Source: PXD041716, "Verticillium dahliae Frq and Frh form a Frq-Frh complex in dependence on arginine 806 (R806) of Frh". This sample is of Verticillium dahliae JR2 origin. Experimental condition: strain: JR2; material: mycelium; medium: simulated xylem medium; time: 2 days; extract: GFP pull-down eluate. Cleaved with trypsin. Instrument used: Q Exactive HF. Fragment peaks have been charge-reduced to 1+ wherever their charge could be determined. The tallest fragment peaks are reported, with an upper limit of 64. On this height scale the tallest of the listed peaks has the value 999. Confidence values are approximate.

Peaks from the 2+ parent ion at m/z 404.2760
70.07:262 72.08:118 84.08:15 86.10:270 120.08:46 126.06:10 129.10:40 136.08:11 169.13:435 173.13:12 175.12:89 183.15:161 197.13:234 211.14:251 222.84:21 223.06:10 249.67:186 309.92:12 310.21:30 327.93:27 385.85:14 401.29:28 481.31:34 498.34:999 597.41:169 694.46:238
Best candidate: LPVPLIR
Probability: 99%
Competing matches: -
Modifications: none; Chemical formula: C39H70N10O8; Theoretical neutral mass: 806.5378 Da; Share of listed intensity explained: 94%; Measured neutral mass: 806.537 Da; Residues the ladder does not order: none
Annotated peaks:
m/z 175.12: y1
m/z 401.29: y3
m/z 498.34: y4
m/z 249.67: y4++
m/z 597.41: y5
m/z 694.46: y6
m/z 211.14: b2
m/z 310.21: b3
m/z 481.31: y4-NH3
m/z 183.15: a2
m/z 169.13: int(PV-CO)
m/z 197.13: int(PV)
m/z 70.07: immonium P
m/z 72.08: immonium V
m/z 86.10: immonium L/I